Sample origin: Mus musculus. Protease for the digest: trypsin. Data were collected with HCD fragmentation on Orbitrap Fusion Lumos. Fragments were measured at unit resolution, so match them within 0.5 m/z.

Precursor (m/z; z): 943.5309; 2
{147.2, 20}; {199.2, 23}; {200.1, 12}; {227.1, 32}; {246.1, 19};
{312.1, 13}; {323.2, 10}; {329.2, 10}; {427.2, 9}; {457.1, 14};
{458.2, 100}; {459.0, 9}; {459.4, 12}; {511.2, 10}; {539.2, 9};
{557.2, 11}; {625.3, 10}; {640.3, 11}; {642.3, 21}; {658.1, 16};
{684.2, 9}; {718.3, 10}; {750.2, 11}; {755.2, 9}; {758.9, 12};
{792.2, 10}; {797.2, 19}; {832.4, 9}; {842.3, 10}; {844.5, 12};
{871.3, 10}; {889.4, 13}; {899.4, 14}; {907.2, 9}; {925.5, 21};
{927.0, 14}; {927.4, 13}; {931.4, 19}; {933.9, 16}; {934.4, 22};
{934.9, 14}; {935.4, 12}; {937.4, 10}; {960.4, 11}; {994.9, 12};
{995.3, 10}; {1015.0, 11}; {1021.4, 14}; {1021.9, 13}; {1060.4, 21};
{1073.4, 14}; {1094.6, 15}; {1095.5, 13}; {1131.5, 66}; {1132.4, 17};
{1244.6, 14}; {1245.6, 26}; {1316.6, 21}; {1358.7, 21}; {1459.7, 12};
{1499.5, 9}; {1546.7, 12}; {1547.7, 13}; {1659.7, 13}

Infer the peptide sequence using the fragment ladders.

The neutral mass is 1885.047 Da for the 2+ precursor at m/z 943.5309.

The y ladder begins at 19.018 (water plus a proton) and is read from the C-terminus:
y1 147.2: +128.2 = K/Q
y2 246.1: +98.9 = V
y4 458.2: +212.1 = possibly D + P, or L/I + V (order not shown)
y? 844.5: +386.3 = an unassigned stretch
y? 931.4: +86.9 = S
y? 1060.4: +129.0 = E
y? 1131.5: +71.1 = A
y? 1244.6: +113.1 = L/I
y? 1358.7: +114.1 = N
y? 1459.7: +101.0 = T
y? 1546.7: +87.0 = S
y? 1659.7: +113.0 = L/I
Difference between MH+ and the last y ion: 226.4 = possibly E + P, or L/I + L/I (order not shown)

b fragments, read from the N-terminus, starting with one proton (1.007):
b2 227.1: +226.1 = possibly E + P, or L/I + L/I (order not shown)
b4 427.2: +200.1 = possibly A + E, or L/I + S, or T + V (order not shown)
b6 642.3: +215.1 = possibly K/Q + S, or N + T (order not shown)

Reading, N- to C-terminus: <gap 226.1>LSTNLAES<gap 386.3><gap 212.1>V(K/Q) (unresolved stretches are given as masses). Mass does not tell L from I, so L stands for either.

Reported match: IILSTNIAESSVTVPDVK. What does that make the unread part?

226.1: II, 226.168 by calculation
386.3: SVTV, 386.217 by calculation
212.1: PD, 212.080 by calculation
The peptide's calculated mass is 1885.041 Da.

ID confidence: confident
Interpreted peaks: 147.2 (y1), 199.2 (a2), 227.1 (b2), 246.1 (y2), 312.1 (a3), 427.2 (b4), 458.2 (y4), 539.2 (y5-H2O), 625.3 (b6-NH3), 640.3 (y6-H2O), 642.3 (b6), 844.5 (y8), 931.4 (y9), 934.4 (prec-H2O^2+), 1060.4 (y10), 1131.5 (y11), 1132.4 (y11 isotope), 1244.6 (y12), 1358.7 (y13), 1459.7 (y14), 1546.7 (y15), 1547.7 (y15 isotope), 1659.7 (y16)